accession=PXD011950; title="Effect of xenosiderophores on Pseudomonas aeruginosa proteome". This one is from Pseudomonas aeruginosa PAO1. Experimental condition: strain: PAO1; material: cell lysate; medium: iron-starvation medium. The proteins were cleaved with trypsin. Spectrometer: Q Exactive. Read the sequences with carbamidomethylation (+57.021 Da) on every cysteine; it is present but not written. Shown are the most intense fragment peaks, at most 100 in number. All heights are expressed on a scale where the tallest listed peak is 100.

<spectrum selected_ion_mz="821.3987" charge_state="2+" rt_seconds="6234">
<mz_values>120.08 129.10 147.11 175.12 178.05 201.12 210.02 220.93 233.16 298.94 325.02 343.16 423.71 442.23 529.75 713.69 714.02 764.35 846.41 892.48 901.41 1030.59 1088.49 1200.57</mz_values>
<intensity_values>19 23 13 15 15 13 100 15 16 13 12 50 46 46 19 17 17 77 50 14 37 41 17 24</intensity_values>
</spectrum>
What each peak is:
y1-H2O 129.10
y1 147.11
a2 201.12
b3 343.16
b4 442.23
y6 764.35
y7 901.41
y9 1200.57
Rank 1: DLNVLWHPCTQMK
ID confidence: highly likely
Chemical formula: C72H112N20O20S2 | Theoretical neutral mass: 1640.7803 Da | Precursor mass error: +1.5 ppm | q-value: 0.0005 | Precursor neutral mass: 1640.783 Da | Residues the ladder does not order: D1-N3, L5-W6, P8-M12